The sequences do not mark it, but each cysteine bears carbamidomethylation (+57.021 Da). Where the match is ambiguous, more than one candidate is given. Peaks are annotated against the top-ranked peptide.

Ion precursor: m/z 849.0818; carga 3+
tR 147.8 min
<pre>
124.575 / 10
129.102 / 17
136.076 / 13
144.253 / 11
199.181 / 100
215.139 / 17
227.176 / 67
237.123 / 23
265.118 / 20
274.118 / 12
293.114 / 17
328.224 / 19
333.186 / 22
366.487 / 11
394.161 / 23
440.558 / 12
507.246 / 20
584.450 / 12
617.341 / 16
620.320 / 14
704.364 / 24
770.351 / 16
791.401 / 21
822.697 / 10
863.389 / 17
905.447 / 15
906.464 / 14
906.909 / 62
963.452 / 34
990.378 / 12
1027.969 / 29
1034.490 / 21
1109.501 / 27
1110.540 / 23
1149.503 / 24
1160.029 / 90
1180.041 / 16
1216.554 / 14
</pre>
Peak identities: 333.186 = y3, 617.341 = y6, 704.364 = y7, 791.401 = y8, 905.447 = y9, 1034.490 = y10, 1149.503 = y11, 770.351 = y14++, 863.389 = y15++, 906.909 = y16++, 963.452 = y17++, 1027.969 = y18++, 1109.501 = y19++, 1160.029 = y20++, 1216.554 = y21++, 227.176 = b2, 328.224 = b3, 620.320 = b5, 199.181 = a2, 215.139 = LT internal, 237.123 = TY-CO internal, 265.118 = TY internal, 274.118 = SW internal, 293.114 = YE internal, 394.161 = TYE internal, 507.246 = LTYE internal, 136.076 = Y immonium
Proposed sequence: ILTYEISWFDKDENSSGQVSAR (almost certain)
PTMs: none | Chemical formula: C112H169N29O39 | Theoretical neutral mass: 2544.2132 Da | Precursor mass error: +4.1 ppm | Share of listed intensity explained: 84% | Bonds covered: 15 of 21 | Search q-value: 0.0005 | Precursor neutral mass: 2544.224 Da | Stretches of unproven order: F9-K11, G17-V19, S20-R22

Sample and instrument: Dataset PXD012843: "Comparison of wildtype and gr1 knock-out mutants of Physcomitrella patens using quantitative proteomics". Sample organism: Physcomitrium patens. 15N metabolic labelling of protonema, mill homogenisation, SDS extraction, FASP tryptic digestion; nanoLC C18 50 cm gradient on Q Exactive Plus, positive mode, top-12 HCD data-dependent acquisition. Sample conditions: material: protonema; treatment: high light; time: 1 h; mixed genotypes: wild type background (plastid roGFP2 sensor line) and gr1 knockout. Digestion protease: trypsin. Spectra were acquired by HCD fragmentation.